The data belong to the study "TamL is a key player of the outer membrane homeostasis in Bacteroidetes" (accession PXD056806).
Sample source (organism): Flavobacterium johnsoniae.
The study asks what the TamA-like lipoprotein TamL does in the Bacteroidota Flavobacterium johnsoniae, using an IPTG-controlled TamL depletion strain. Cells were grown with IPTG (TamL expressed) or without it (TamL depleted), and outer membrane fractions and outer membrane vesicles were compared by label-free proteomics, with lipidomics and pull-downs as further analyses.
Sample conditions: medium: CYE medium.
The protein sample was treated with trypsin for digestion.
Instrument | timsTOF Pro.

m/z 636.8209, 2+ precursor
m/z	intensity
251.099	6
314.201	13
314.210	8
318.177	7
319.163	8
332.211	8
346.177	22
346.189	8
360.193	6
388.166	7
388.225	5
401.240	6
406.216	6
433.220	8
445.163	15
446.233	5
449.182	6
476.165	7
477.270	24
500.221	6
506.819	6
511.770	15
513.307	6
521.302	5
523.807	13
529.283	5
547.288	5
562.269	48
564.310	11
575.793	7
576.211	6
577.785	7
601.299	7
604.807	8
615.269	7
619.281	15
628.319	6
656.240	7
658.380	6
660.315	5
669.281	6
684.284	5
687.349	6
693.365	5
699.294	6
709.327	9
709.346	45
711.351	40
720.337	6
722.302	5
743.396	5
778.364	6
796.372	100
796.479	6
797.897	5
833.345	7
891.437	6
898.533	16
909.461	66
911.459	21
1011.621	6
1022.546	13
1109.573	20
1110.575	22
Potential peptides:
#1 YSILSFGWSGR (prob. 99%)
Modified residues: none
Explained intensity: 54%
Backbone bonds with an ion: 6 of 10
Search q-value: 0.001
Termini: one end was not made by the enzyme
Stretches of unproven order: G7-R11
Annotated peaks:
251.099	6	b2
314.201	13	n/a
314.210	8	int. SIL
318.177	7	n/a
319.163	8	n/a
332.211	8	n/a
346.177	22	b3-H2O
346.189	8	n/a
360.193	6	n/a
388.166	7	n/a
388.225	5	n/a
401.240	6	int. SILS
406.216	6	n/a
433.220	8	n/a
445.163	15	n/a
446.233	5	y8-H2O++
449.182	6	n/a
476.165	7	n/a
477.270	24	b4
500.221	6	n/a
506.819	6	n/a
511.770	15	y9++
513.307	6	n/a
521.302	5	n/a
523.807	13	n/a
529.283	5	n/a
547.288	5	n/a
562.269	48	y5
564.310	11	b5
575.793	7	n/a
576.211	6	n/a
577.785	7	n/a
601.299	7	n/a
604.807	8	n/a
615.269	7	n/a
619.281	15	n/a
628.319	6	parent-NH3++
656.240	7	n/a
658.380	6	n/a
660.315	5	n/a
669.281	6	n/a
684.284	5	n/a
687.349	6	n/a
693.365	5	b6-H2O
699.294	6	n/a
709.327	9	n/a
709.346	45	y6
711.351	40	n/a
720.337	6	n/a
722.302	5	n/a
743.396	5	n/a
778.364	6	y7-H2O
796.372	100	y7
796.479	6	n/a
797.897	5	n/a
833.345	7	n/a
891.437	6	y8-H2O
898.533	16	n/a
909.461	66	y8
911.459	21	n/a
1011.621	6	n/a
1022.546	13	y9
1109.573	20	y10
1110.575	22	y10 iso1